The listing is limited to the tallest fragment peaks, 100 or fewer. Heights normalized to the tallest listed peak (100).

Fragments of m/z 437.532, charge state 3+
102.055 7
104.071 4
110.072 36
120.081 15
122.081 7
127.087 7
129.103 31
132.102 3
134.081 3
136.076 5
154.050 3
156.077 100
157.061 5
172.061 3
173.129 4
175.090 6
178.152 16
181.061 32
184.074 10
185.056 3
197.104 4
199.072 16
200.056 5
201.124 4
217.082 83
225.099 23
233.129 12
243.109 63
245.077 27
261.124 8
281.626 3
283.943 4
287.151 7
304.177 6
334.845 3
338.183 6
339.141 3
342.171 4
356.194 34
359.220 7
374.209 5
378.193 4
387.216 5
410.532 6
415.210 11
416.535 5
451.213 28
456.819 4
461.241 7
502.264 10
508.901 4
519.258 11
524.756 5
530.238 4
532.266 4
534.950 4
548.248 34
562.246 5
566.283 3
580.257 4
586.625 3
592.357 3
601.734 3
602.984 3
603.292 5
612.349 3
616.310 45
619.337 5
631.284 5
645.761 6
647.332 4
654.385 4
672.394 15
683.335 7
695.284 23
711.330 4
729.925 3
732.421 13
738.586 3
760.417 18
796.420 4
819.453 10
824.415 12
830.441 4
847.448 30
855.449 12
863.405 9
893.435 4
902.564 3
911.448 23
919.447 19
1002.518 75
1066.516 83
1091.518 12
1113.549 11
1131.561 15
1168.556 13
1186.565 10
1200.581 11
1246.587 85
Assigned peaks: 156.077 y1 +H; 243.109 y2 +S; 356.194 y3 +L; 519.258 y4 +Y; 616.310 y5 +P; 919.447 y7 +RM(ox); 1066.516 y8 +F; 245.077 b2 +DE; 548.248 b4 +FR; 695.284 b5 +M(ox); 225.099 y2-H2O; 338.183 y3-H2O; 855.449 y7-CH4SO; 1002.518 y8-CH4SO; 524.756 y8-H2O(2+); 1131.561 y9-CH4SO; 530.238 b4-H2O; 631.284 b5-CH4SO; 339.141 b5-H2O(2+); 1091.518 b9-CH4SO; 217.082 a2; 173.129 LS-CO internal; 201.124 LS internal; 233.129 PY-CO internal; 261.124 PY internal; 304.177 FR internal; 374.209 PYL internal; 451.213 FRM(ox) internal; 461.241 PYLS internal; 580.257 EFRM(ox) internal; 102.055 imm(E); 110.072 imm(H); 120.081 imm(F); 136.076 imm(Y)
Match: DEFRM(ox)PYLSH
Confidence: 99%
Chemical formula: C58H83N15O18S
Calculated mass: 1309.5761 Da
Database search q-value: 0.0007
From protein: Double-stranded RNA-binding protein Staufen homolog 1 (STAU1, O95793)
Protein's organism: Homo sapiens

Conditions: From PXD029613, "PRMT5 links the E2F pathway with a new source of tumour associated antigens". The biological material was derived from Homo sapiens. Peptides analyzed as is, no protease digest. For these measurements the instrument was Orbitrap Fusion Lumos.